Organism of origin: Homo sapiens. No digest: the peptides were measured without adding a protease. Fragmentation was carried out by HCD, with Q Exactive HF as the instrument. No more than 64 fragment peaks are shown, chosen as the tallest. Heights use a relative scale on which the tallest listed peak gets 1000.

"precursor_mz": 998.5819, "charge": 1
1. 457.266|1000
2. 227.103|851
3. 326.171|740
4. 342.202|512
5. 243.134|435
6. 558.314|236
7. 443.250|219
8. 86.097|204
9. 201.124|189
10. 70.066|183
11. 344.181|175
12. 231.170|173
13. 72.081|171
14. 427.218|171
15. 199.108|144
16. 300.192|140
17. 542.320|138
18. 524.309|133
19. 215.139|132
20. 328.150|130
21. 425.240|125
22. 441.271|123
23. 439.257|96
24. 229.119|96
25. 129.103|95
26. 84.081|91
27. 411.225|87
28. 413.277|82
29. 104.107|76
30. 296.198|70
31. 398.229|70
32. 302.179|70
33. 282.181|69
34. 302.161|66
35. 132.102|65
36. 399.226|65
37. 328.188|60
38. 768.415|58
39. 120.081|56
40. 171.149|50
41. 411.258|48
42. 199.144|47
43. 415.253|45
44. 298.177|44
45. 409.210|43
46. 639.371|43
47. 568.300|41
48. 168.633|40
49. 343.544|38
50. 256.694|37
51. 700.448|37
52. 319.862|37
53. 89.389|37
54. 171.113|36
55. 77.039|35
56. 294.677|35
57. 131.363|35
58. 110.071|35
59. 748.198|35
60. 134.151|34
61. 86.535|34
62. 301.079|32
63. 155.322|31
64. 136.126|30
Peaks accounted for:
132.102: y1
231.170: y2
457.266: y4
558.314: y5
243.134: b2
342.202: b3
441.271: b4
542.320: b5
639.371: b6
768.415: b7
439.257: y4-H2O
524.309: b5-H2O
215.139: a2
413.277: a4
171.113: internal-TP-CO
171.149: internal-VV-CO
199.108: internal-TP
199.144: internal-VV
201.124: internal-VT
227.103: internal-PE
229.119: internal-EV
282.181: internal-VVT-H2O
298.177: internal-VTP
300.192: internal-VVT
326.171: internal-PEV
328.150: internal-TPE
328.188: internal-EVV
427.218: internal-VTPE
70.066: imm(P)
72.081: imm(V)
86.097: imm(L/I)
Ranking: {"LEVVTPEVL": "secure"}
Chemical formula: C46H79N9O15
Theoretical neutral mass: 997.5696 Da
Intensity explained: 77%
Bond coverage: 7 of 8
Source protein: DDB1- and CUL4-associated factor 10 (DCAF10, Q5QP82)
Species: Homo sapiens
Precursor neutral mass: 997.575 Da
Order taken from the database: L1-E2